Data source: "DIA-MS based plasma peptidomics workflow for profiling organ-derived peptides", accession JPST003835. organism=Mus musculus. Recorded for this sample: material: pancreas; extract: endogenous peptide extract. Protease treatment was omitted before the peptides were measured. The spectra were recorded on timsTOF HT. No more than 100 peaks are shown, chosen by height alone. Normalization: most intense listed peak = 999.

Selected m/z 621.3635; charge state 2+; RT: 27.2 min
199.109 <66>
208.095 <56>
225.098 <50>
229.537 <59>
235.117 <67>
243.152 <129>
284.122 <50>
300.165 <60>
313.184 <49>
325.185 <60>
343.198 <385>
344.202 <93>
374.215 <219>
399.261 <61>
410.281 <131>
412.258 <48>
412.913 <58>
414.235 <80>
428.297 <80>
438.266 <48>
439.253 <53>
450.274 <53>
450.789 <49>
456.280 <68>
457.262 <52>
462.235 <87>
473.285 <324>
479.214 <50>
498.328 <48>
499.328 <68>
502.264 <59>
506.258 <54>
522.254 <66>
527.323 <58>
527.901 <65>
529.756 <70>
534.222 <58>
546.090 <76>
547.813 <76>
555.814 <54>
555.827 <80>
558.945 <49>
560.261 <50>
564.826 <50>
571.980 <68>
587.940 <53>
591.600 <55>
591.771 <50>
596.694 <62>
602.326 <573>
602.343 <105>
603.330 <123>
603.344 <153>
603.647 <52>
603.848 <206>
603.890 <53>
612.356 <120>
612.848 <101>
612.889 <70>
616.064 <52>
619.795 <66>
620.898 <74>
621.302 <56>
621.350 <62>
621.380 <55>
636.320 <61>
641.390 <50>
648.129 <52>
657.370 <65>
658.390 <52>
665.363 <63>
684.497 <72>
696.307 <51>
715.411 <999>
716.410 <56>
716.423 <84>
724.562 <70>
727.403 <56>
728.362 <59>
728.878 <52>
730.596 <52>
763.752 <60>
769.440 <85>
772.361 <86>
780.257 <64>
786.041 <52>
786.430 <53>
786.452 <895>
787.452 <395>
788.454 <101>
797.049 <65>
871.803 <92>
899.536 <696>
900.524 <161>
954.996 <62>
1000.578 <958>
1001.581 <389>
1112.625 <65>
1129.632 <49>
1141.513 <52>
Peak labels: 325.185 = b3-H2O | 343.198 = b3 | 344.202 = b3 isotope | 374.215 = y3 | 399.261 = int TLAL | 414.235 = int QTLA | 438.266 = b4-H2O | 439.253 = b4-NH3 | 450.274 = y8 2+ | 456.280 = b4 | 473.285 = y4 | 499.328 = a5 | 527.323 = b5 | 555.814 = y10-H2O 2+ | 564.826 = y10 2+ | 602.326 = y5 | 603.330 = y5 isotope | 612.356 = prec-H2O 2+ | 612.848 = prec-NH3 2+ | 715.411 = y6 | 716.410 = y6 isotope | 769.440 = b7 | 786.452 = y7 | 787.452 = y7 isotope | 788.454 = y7 2nd isotope | 899.536 = y8 | 1000.578 = y9 | 1001.581 = y9 isotope
Best hit: LQTLALEVARQ (0.99)
Modified residues: none
Molecular formula: C54H96N16O17
Monoisotopic mass: 1240.7139 Da
Precursor mass error: -1.2 ppm
Share of listed intensity explained: 59%
Organism: Mus musculus